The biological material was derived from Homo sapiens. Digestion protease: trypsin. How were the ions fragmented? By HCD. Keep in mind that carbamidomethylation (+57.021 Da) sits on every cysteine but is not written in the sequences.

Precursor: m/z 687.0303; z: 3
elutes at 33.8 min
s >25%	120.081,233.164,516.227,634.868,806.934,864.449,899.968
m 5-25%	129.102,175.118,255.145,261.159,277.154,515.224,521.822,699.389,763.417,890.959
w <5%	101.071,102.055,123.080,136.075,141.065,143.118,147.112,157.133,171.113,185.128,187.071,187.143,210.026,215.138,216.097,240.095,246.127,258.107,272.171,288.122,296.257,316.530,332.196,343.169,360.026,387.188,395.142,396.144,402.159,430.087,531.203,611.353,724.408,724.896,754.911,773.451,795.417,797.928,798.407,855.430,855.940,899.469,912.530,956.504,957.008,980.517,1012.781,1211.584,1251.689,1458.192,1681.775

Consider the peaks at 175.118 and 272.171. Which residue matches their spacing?
The two peaks differ by 97.053; this matches proline (P), residue mass 97.053.

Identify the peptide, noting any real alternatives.
  FIAN(deam)SQEPEIRLTSSLPR (confidence 0.99)

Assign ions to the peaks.
y1 +R 175.118, y2 +P 272.171, y7 773.451, y9²⁺ +IR 521.822, y11²⁺ +PE 634.868, y12²⁺ +E 699.389, y13²⁺ +Q 763.417, y14²⁺ +S 806.934, y15²⁺ +N(deam) 864.449, y16²⁺ +A 899.968, y17²⁺ +I 956.504, b2 +FI 261.159, b3 +A 332.196, y2-NH3 255.145, y8-NH3 912.530, y13-NH3²⁺ 754.911, y14-H2O²⁺ 797.928, y15-NH3²⁺ 855.940, y16-H2O²⁺ 890.959, a2 233.164, internal-IA-CO 157.133, internal-IA 185.128, internal-AN(deam) 187.071, internal-LT-CO 187.143, internal-LT 215.138, internal-SQ 216.097, internal-QE-H2O 240.095, internal-QE 258.107, internal-IAN(deam)S 387.188, internal-AN(deam)SQ 402.159, imm. Q 101.071, imm. E 102.055, imm. F 120.081

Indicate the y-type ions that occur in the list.
y1, y2, y7, y9, y11, y12, y13, y14, y15, y16 and y17.

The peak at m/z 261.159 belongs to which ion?
The identity of the m/z 261.159 peak is b2: the first 2 residues (FI), charge 1+.

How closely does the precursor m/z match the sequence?
The theoretical value, m/z 687.0321, yields a relative error of -2.7 ppm.

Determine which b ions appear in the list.
b2 and b3.